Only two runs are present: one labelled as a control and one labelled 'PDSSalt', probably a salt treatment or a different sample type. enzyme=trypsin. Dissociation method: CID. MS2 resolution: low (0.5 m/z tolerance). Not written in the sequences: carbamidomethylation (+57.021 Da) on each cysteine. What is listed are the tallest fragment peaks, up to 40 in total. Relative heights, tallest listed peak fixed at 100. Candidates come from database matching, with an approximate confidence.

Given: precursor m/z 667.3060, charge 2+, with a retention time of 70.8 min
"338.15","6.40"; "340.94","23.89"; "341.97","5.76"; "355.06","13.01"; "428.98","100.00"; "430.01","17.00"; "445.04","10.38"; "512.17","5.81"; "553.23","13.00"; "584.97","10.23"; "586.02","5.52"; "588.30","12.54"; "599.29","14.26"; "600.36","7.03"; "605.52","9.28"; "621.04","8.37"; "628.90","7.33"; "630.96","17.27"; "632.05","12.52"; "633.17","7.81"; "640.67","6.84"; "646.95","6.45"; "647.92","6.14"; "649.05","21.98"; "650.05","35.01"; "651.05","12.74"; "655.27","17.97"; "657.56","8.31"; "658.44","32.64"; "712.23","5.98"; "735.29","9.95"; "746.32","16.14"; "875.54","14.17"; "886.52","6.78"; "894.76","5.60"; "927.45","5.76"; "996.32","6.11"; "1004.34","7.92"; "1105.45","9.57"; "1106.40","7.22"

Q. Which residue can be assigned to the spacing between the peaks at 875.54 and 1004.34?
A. A difference of 128.80 is observed; it matches glutamate (E), residue mass 129.04.

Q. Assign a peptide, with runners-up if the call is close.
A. DITEEFFNYR [high]

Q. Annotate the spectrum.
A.
| m/z | ion |
|---|---|
| 338.15 | y2 |
| 553.23 | y8++ |
| 588.30 | b5 |
| 599.29 | y4 |
| 600.36 | y4 M+1 |
| 658.44 | precursor-H2O++ |
| 735.29 | b6 |
| 746.32 | y5 |
| 875.54 | y6 |
| 996.32 | b8 |
| 1004.34 | y7 |
| 1105.45 | y8 |
| 1106.40 | y8 M+1 |